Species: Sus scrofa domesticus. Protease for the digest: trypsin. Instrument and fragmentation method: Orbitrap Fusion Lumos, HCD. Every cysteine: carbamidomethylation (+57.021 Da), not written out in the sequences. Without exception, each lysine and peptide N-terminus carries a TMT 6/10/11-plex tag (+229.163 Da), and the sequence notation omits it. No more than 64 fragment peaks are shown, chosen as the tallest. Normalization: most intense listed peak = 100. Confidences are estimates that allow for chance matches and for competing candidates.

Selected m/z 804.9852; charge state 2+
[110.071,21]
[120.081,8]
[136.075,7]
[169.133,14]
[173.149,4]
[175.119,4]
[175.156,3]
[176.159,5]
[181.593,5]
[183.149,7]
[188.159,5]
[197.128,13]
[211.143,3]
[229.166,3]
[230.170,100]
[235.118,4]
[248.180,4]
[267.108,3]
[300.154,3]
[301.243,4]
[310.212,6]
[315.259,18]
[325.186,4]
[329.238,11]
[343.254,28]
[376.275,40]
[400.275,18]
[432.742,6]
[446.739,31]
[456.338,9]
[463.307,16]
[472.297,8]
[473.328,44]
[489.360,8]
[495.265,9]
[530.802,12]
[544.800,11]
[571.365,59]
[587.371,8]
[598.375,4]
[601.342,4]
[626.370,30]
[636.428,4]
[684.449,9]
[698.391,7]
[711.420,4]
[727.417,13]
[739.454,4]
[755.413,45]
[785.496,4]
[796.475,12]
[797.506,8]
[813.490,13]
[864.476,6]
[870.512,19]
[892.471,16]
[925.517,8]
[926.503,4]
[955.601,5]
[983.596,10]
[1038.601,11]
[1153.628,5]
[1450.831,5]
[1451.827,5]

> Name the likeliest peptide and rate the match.
LLDIEGLYSK, 99%

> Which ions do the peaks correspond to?
136.075: immonium Y | 230.170: cleaved tag | 300.154: internal IEG | 315.259: a1 | 343.254: b1 | 376.275: y1 | 456.338: b2 | 463.307: y2 | 571.365: b3 | 626.370: y3 | 684.449: b4 | 739.454: y4 | 785.496: a5 | 796.475: y5 | 813.490: b5 | 870.512: b6 | 925.517: y6 | 955.601: a7 | 983.596: b7 | 1038.601: y7 | 1153.628: y8